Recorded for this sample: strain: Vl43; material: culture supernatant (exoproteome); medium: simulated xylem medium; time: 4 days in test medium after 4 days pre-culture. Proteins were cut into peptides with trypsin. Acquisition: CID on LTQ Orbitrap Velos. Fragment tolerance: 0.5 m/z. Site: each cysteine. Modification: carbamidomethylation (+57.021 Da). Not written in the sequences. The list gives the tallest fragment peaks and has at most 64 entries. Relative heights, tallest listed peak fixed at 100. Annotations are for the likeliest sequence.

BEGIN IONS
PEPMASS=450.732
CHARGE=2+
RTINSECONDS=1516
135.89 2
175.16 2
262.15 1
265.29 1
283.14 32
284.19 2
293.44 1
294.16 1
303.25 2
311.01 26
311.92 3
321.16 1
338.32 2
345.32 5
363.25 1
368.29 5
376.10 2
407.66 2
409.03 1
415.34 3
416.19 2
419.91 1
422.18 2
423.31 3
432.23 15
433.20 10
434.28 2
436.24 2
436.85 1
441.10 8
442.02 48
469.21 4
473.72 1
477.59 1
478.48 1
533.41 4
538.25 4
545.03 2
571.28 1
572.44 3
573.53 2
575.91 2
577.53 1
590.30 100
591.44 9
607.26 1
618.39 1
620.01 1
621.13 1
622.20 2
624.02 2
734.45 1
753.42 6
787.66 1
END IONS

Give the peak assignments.
345.32 -> y3 | 432.23 -> y4 | 533.41 -> y5 | 590.30 -> y6 | 753.42 -> y7 | 311.01 -> b2 | 368.29 -> b3 | 469.21 -> b4 | 415.34 -> y4-NH3 | 572.44 -> y6-H2O | 538.25 -> b5-H2O | 283.14 -> a2 | 442.02 -> precursor-H2O(2+) | 573.53 -> y6-H2O iso1 | 591.44 -> y6 iso1

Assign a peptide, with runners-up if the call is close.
{"FYGTSGLR": 0.99}

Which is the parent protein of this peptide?
Right handed beta helix domain-containing protein (HYQ45_008337, A0A8I2ZLP5), residues 132 to 139 (shared; other genes: 2).

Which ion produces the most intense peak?
The peak at m/z 590.30 comes from y6, that is, the last 6 residues (GTSGLR), charge 1+.

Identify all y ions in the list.
y3, y4, y5, y6 and y7.

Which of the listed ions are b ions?
b2, b3 and b4.